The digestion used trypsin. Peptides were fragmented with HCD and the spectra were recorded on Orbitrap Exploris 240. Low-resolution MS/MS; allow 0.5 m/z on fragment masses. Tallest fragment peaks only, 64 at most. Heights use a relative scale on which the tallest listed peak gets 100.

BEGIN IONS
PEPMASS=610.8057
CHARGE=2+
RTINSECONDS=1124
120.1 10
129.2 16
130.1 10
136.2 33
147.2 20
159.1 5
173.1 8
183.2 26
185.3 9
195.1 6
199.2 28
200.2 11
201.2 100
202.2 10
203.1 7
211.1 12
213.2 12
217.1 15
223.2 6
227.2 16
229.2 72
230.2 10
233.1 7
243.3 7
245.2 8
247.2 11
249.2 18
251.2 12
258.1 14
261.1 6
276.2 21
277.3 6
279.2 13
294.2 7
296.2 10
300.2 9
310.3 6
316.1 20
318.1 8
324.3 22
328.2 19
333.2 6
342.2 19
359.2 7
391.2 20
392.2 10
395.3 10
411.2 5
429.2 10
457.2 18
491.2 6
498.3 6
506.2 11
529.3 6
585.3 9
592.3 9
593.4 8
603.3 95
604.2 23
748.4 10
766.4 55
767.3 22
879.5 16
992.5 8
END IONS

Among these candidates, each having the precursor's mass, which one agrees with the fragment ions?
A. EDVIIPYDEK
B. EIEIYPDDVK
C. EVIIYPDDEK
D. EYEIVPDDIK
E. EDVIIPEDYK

EVIIYPDDEK (C). b and y ions that find a matching peak: 5 for A, 2 for B, 10 for C, 2 for D and 4 for E.

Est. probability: 99%
What each peak is: 129.2 is y1-18, 136.2 is immonium Y, 147.2 is y1, 201.2 is a2, 211.1 is b2-18, 229.2 is b2, 276.2 is y2, 324.3 is b3-18, 342.2 is b3, 391.2 is y3, 506.2 is y4, 585.3 is y5-18, 603.3 is y5, 604.2 is y5 13C, 748.4 is y6-18, 766.4 is y6, 767.3 is y6 13C, 879.5 is y7, 992.5 is y8